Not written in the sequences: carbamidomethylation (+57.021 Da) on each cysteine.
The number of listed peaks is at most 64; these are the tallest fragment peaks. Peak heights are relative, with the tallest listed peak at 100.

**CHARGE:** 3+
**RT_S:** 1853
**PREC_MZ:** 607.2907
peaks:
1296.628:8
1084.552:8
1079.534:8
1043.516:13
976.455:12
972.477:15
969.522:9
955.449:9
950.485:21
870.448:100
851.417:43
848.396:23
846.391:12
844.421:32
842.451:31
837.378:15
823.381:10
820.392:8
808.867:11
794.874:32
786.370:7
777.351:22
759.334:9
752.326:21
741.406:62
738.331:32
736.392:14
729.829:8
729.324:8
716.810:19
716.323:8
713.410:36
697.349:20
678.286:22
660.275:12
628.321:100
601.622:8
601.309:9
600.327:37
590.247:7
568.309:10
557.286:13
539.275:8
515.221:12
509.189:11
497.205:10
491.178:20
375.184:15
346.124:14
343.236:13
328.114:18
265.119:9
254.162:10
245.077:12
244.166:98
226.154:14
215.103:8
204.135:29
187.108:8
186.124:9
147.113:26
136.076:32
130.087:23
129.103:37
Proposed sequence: EGGRDYVAQFEASALGK with a sodium ion in place of a proton (+21.982 Da); the site is not settled
P(correct): 90%
Assignments: 129.103: y1-18 | 130.087: y1-17 | 136.076: Y immonium | 147.113: y1 | 186.124: y2-18 | 187.108: y2-17 | 204.135: y2 | 515.221: b5 | 601.622: parent-17^3+ | 660.275: b6-18 | 678.286: b6 | 697.349: y7 | 716.810: b13^2+ | 752.326: b14^2+ | 777.351: b7 | 808.867: b15^2+ | 820.392: a8 | 837.378: b16^2+ | 844.421: y8 | 848.396: b8 | 955.449: y9-17 | 972.477: y9 | 976.455: b9 | 1043.516: y10

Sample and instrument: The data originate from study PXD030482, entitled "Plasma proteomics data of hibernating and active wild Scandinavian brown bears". The sample is from Ursus arctos arctos. Recorded for this sample: material: blood plasma (EDTA); extract: 50K MWCO filter permeate. Protease used: trypsin. Instrument used: Q Exactive HF. Fragmentation used: HCD.